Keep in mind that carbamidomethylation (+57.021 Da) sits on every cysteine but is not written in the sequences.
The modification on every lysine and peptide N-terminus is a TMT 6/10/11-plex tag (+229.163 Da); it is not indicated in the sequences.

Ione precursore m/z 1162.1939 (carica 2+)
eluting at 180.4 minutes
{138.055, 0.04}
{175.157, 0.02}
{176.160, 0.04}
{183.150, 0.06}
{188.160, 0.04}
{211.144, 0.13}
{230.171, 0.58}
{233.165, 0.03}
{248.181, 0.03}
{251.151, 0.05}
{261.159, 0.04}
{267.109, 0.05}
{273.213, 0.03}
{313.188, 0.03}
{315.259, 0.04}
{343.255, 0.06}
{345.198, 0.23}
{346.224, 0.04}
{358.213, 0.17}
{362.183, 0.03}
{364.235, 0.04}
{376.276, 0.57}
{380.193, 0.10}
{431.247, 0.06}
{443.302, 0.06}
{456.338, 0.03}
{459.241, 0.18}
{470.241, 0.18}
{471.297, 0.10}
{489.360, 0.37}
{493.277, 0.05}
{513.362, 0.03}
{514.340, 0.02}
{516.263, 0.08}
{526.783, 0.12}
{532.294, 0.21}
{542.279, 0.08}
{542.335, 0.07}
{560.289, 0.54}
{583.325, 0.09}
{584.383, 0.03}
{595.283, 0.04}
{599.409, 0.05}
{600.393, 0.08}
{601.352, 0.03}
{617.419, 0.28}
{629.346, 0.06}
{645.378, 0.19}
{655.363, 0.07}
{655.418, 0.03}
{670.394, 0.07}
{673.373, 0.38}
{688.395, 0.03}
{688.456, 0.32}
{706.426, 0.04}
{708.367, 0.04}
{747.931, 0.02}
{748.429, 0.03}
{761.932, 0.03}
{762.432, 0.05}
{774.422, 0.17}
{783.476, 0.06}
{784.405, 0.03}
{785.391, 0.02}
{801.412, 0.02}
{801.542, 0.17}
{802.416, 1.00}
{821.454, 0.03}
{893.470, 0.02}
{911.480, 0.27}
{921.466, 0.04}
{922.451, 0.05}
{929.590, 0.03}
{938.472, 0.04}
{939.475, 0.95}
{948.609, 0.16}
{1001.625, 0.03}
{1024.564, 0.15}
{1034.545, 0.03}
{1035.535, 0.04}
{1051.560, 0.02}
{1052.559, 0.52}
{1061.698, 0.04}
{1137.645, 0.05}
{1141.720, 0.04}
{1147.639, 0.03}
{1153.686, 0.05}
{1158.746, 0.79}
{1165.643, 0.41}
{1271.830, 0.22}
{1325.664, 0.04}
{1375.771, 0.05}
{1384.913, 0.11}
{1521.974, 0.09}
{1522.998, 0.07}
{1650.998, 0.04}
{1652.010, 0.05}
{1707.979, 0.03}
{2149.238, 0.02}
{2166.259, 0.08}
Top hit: DNTIEHLLPLFLAQLK [confident, 99%]
Mods: only the fixed ones; Molecular formula: C103[13C]8H181N23[15N]2O28; Mass error: +0.7 ppm; Share of listed intensity explained: 86%; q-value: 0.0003; Protein: Serine/threonine-protein phosphatase 2A 65 kDa regulatory subunit A alpha isoform (PPP2R1A, P30153); Residues: 359-374; Organism: Homo sapiens; Observed mass: 2322.373 Da
Annotated peaks:
183.150 → LP-CO internal
211.144 → LP internal
230.171 → cleaved tag
233.165 → LF-CO internal
251.151 → HL internal
261.159 → LF internal
267.109 → EH internal
313.188 → LAQ internal
345.198 → b1+
358.213 → PLF internal
362.183 → IEH-H2O internal
364.235 → HLL internal
376.276 → y1+
380.193 → IEH internal
431.247 → a2+
459.241 → b2+
471.297 → LPLF internal
489.360 → y2+
493.277 → IEHL internal
532.294 → a3+
542.279 → b3-H2O+
542.335 → PLFLA internal
560.289 → b3+
583.325 → b8++
599.409 → y3-H2O+
600.393 → y3-NH3+
617.419 → y3+
645.378 → a4+
655.363 → b4-H2O+
670.394 → PLFLAQ internal
673.373 → b4+
688.395 → b10++
688.456 → y4+
761.932 → b11++
762.432 → b11++ isotope
774.422 → a5+
784.405 → b5-H2O+
785.391 → b5-NH3+
801.542 → y5+
802.416 → b5+
911.480 → a6+
921.466 → b6-H2O+
922.451 → b6-NH3+
939.475 → b6+
948.609 → y6+
1024.564 → a7+
1034.545 → b7-H2O+
1035.535 → b7-NH3+
1052.559 → b7+
1061.698 → y7+
1137.645 → a8+
1141.720 → y8-NH3+
1147.639 → b8-H2O+
1153.686 → prec-NH3++
1158.746 → y8+
1165.643 → b8+
1271.830 → y9+
1375.771 → b10+
1384.913 → y10+
1521.974 → y11+

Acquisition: Taxon: Homo sapiens. Digestion protease: trypsin. Which instrument and fragmentation? Q Exactive and HCD.